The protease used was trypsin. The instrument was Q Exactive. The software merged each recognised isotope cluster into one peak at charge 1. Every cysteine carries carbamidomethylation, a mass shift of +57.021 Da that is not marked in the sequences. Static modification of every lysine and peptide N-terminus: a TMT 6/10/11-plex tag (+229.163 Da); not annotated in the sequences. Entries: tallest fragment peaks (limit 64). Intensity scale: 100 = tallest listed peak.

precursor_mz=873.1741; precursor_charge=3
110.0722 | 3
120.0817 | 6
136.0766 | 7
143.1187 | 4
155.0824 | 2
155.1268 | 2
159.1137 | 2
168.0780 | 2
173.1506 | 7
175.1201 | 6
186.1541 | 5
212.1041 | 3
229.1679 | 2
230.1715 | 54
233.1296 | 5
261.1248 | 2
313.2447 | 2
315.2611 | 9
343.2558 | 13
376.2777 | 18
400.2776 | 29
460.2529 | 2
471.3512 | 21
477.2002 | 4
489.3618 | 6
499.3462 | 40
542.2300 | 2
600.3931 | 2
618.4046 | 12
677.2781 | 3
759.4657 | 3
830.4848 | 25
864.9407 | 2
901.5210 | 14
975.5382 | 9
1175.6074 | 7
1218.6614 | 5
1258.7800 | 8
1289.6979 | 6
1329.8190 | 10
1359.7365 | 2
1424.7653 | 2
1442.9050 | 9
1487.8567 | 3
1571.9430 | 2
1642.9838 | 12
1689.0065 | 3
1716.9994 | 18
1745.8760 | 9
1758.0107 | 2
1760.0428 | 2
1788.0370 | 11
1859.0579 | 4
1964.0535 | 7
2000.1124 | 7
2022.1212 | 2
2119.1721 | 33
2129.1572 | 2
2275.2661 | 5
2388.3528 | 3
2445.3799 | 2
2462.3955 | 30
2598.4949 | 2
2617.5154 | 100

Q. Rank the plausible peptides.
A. LGVPYTDAEIAKAPDELK
Reliability: 99%
Not ruled out: n/a

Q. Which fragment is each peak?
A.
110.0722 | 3 n/a
120.0817 | 6 n/a
136.0766 | 7 Y immonium
143.1187 | 4 n/a
155.0824 | 2 n/a
155.1268 | 2 n/a
159.1137 | 2 n/a
168.0780 | 2 n/a
173.1506 | 7 n/a
175.1201 | 6 n/a
186.1541 | 5 n/a
212.1041 | 3 n/a
229.1679 | 2 n/a
230.1715 | 54 cleaved tag
233.1296 | 5 PY-CO internal
261.1248 | 2 PY internal
313.2447 | 2 n/a
315.2611 | 9 a1
343.2558 | 13 b1
376.2777 | 18 y1
400.2776 | 29 b2
460.2529 | 2 n/a
471.3512 | 21 a3
477.2002 | 4 PYTD internal
489.3618 | 6 y2
499.3462 | 40 b3
542.2300 | 2 n/a
600.3931 | 2 y3-H2O
618.4046 | 12 y3
677.2781 | 3 PYTDAE internal
759.4657 | 3 b5
830.4848 | 25 y5
864.9407 | 2 n/a
901.5210 | 14 y6
975.5382 | 9 b7
1175.6074 | 7 n/a
1218.6614 | 5 n/a
1258.7800 | 8 y7
1289.6979 | 6 n/a
1329.8190 | 10 y8
1359.7365 | 2 b11
1424.7653 | 2 n/a
1442.9050 | 9 y9
1487.8567 | 3 n/a
1571.9430 | 2 y10
1642.9838 | 12 y11
1689.0065 | 3 a12
1716.9994 | 18 b12
1745.8760 | 9 n/a
1758.0107 | 2 y12
1760.0428 | 2 a13
1788.0370 | 11 b13
1859.0579 | 4 y13
1964.0535 | 7 n/a
2000.1124 | 7 b15
2022.1212 | 2 y14
2119.1721 | 33 y15
2129.1572 | 2 b16
2275.2661 | 5 y17
2388.3528 | 3 n/a
2445.3799 | 2 n/a
2462.3955 | 30 n/a
2598.4949 | 2 n/a
2617.5154 | 100 precursor

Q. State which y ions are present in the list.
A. y1, y2, y3, y5, y6, y7, y8, y9, y10, y11, y12, y13, y14, y15 and y17.

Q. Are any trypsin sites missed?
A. Yes, 1; the enzyme did not cut after K12.

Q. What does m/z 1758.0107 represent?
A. m/z 1758.0107 = y12; the last 12 residues (DAEIAKAPDELK), charge 1+.